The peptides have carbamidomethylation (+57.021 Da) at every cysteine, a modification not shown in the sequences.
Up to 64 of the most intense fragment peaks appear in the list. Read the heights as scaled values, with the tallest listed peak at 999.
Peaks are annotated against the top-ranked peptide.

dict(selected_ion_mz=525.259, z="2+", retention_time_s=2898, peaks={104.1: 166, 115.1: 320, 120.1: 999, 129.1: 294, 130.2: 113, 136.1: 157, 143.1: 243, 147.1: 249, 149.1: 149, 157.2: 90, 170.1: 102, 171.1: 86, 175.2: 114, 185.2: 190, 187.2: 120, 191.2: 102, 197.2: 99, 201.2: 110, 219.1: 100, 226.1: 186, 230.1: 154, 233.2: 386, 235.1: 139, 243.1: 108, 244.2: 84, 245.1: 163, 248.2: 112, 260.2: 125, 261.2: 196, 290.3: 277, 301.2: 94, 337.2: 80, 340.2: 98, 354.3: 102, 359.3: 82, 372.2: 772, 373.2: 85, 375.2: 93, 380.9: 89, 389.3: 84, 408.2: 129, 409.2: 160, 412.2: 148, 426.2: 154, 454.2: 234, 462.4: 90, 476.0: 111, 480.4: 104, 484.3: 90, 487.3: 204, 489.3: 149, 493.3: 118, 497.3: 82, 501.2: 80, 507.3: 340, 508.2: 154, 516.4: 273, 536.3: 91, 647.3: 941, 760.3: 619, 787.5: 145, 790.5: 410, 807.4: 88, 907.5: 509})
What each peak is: 147.1 y1; 372.2 y3; 487.3 y4; 647.3 y5; 760.3 y6; 380.9 y6 2+; 907.5 y7; 454.2 y7 2+; 143.1 b2; 290.3 b3; 129.1 y1-H2O; 115.1 a2; 516.4 prec-H2O 2+; 120.1 imm F; 373.2 y3 isotope
Call: AAFLCDPQK 99%
Share of listed intensity explained: 48%; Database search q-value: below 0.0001; Measured neutral mass: 1048.503 Da; Residues whose order the peaks leave open: P7-Q8

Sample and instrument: Species sampled: Salmonella phage SPN3US. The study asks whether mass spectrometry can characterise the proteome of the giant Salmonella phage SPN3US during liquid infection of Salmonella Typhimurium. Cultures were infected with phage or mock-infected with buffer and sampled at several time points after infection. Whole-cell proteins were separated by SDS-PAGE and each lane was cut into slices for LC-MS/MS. Digestion was done with trypsin. The spectra were recorded on Orbitrap Fusion Lumos. Fragment masses are of low resolution, good to about 0.5 m/z.